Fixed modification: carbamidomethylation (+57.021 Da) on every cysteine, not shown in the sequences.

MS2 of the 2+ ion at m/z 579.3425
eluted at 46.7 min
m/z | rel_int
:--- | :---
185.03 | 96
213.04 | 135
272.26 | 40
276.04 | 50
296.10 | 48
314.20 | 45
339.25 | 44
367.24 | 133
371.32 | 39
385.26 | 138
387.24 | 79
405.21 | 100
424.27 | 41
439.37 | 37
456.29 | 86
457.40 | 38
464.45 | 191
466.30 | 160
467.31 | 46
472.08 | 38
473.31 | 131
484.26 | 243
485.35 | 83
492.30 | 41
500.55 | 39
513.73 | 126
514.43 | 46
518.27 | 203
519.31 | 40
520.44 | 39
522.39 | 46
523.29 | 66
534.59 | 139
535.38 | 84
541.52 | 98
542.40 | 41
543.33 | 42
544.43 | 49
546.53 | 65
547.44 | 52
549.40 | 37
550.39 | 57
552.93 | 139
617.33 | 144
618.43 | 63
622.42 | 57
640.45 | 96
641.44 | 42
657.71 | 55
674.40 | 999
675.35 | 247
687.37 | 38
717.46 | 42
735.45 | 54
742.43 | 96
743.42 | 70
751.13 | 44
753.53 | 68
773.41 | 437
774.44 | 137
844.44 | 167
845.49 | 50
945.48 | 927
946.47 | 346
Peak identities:
- 185.03: a2
- 213.04: b2
- 276.04: y2
- 296.10: b3-H2O
- 314.20: b3
- 367.24: b4-H2O
- 385.26: b4
- 405.21: y3
- 456.29: a5
- 466.30: b5-H2O
- 467.31: b5-H2O M+1
- 473.31: y9++
- 484.26: b5
- 485.35: b5 M+1
- 518.27: y4
- 519.31: y4 M+1
- 523.29: b6-H2O
- 617.33: y5
- 618.43: y5 M+1
- 622.42: b7-H2O
- 640.45: b7
- 641.44: b7 M+1
- 674.40: y6
- 675.35: y6 M+1
- 735.45: b8-H2O
- 753.53: b8
- 773.41: y7
- 774.44: y7 M+1
- 844.44: y8
- 845.49: y8 M+1
- 945.48: y9
- 946.47: y9 M+1
Top candidate: LVTAVGVIEEK
Certainty: 99%
Chemical formula: C52H92N12O17; Monoisotopic mass: 1156.6703 Da; Intensity explained: 73%; Bond coverage: 8 of 10; Measured neutral mass: 1156.670 Da

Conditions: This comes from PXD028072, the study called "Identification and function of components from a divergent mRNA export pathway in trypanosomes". The sample was obtained from Trypanosoma cruzi Dm28c. Sample conditions: strain: Dm28c; genotype: wild type. The digest was prepared with trypsin. The mass spectrometer was LTQ Orbitrap XL ETD. Fragment tolerance: 0.5 m/z.